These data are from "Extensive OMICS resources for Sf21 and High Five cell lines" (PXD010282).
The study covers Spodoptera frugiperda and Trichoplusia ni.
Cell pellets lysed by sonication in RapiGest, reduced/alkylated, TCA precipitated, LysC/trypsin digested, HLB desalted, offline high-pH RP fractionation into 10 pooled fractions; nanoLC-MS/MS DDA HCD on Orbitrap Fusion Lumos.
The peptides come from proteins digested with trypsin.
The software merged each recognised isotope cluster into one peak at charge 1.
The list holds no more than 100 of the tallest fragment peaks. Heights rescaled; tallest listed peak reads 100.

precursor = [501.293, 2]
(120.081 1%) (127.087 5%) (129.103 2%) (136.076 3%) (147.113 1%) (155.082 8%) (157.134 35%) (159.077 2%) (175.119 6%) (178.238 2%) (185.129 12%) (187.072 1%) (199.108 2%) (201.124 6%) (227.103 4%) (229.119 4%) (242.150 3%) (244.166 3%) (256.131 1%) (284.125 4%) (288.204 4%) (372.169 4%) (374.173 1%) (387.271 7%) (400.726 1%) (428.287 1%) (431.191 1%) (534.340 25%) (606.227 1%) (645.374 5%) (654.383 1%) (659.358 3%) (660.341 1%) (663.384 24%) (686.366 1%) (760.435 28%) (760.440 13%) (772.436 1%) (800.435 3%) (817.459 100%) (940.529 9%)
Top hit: ALGPEFVLR - 0.99
Mods: none; Molecular formula: C47H76N12O12; Matched intensity: 81%; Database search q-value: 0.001; Source protein: RRP12-like protein (LOC113502798, A0A7E5WHR7); Order not shown by the fragments: A1-L2
Labelled peaks:
m/z 120.081: imm F
m/z 127.087: internal-GP-CO
m/z 155.082: internal-GP
m/z 157.134: a2
m/z 175.119: y1
m/z 185.129: b2
m/z 199.108: internal-PE-CO
m/z 227.103: internal-PE
m/z 242.150: b3
m/z 284.125: internal-GPE
m/z 288.204: y2
m/z 374.173: internal-PEF
m/z 387.271: y3
m/z 431.191: internal-GPEF
m/z 534.340: y4
m/z 645.374: y5-H2O
m/z 663.384: y5
m/z 760.435: y6
m/z 800.435: y7-NH3
m/z 817.459: y7